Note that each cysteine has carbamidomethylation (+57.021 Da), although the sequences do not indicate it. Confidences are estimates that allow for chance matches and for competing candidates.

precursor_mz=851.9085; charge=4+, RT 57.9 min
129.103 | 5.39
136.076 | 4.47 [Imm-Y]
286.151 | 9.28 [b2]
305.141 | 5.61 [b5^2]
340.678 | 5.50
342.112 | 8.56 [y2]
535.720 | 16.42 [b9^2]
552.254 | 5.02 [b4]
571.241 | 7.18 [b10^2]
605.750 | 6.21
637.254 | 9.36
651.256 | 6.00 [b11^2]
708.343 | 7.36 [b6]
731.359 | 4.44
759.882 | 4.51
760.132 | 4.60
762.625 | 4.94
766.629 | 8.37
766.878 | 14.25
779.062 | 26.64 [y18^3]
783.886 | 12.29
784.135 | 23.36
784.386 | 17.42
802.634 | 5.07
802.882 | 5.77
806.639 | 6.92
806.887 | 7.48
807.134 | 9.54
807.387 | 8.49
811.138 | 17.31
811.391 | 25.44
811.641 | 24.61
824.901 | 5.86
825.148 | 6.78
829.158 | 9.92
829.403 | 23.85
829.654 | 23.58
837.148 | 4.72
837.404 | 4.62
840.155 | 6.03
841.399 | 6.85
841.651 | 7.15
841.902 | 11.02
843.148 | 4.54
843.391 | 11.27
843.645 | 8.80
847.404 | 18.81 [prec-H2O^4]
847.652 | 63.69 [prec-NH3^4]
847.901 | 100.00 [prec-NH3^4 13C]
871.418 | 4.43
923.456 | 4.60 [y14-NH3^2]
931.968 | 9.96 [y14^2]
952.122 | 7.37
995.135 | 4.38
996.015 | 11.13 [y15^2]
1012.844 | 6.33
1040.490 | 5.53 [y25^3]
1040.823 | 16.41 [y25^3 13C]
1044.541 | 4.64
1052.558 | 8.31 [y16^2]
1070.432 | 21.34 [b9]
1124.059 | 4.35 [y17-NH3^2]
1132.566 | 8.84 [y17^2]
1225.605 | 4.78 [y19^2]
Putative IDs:
1. [Acetyl]-SRHEGVSCDACLKGNFRGRRYKCLICY | probable
Modified residues: acetylation on the N-terminus
Precursor mass error: +4.2 ppm
Matched intensity: 49%
Bonds covered: 11 of 26
Measured neutral mass: 3403.605 Da

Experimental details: Enzyme used for proteolysis: Asp-N. How were the spectra acquired? On Orbitrap Exploris 480, using HCD.